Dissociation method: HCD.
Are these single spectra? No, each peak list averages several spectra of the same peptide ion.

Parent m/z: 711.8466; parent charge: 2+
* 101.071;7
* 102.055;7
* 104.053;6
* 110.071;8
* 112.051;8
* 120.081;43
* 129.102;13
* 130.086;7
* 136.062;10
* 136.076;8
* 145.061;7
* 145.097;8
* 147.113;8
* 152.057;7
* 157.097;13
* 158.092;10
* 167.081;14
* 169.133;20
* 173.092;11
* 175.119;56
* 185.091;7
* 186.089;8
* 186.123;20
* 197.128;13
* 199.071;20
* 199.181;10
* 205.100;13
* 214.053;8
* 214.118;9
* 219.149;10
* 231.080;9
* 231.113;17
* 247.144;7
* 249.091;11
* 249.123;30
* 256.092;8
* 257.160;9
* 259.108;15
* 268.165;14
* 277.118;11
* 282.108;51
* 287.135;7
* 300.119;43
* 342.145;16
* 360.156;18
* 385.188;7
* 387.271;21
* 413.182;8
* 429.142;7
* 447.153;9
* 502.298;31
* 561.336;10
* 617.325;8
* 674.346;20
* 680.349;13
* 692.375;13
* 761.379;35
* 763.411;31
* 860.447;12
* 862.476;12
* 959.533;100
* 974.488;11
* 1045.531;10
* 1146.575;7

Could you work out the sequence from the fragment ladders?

Precursor m/z 711.8466 at 2+ works out to 1421.679 Da neutral mass.

From the C-terminus, the y series, with water plus one proton (19.018) as its origin:
y1 175.119: +156.101 = R
y3 387.271: +212.152 = maybe L/I + V; order not shown
y4 502.298: +115.027 = D
y5 617.325: +115.027 = a gap consistent with D
y6 674.346: +57.021 = G
y7 761.379: +87.033 = S
y8 860.447: +99.068 = V
y9 974.488: +114.041 = N
y10 1045.531: +71.043 = A
y11 1146.575: +101.044 = T
Whole peptide (MH+) minus the last y ion: 276.11 = maybe E + F; order not shown

So far the sequence reads [276.11 Da]TANVSG[115.027 Da]D[212.152 Da]R, with masses in place of the unread parts.

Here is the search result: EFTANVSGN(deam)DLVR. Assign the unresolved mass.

276.11 Da is EF, whose residues add up to 276.111.
115.027 Da is N(deam), whose residues add up to 115.027.
212.152 Da is LV, whose residues add up to 212.152.
The peptide's calculated mass is 1421.679 Da.

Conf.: firm
Fragment assignments:
* 102.06 = a1
* 120.08 = imm F
* 158.09 = y1-NH3
* 175.12 = y1
* 249.12 = a2
* 257.16 = y2-NH3
* 259.11 = b2-H2O
* 277.12 = b2
* 287.14 = int. TAN
* 360.16 = b3-H2O
* 387.27 = y3
* 502.30 = y4
* 617.33 = y5
* 674.35 = y6
* 761.38 = y7
* 860.45 = y8
* 974.49 = y9
* 1045.53 = y10
* 1146.58 = y11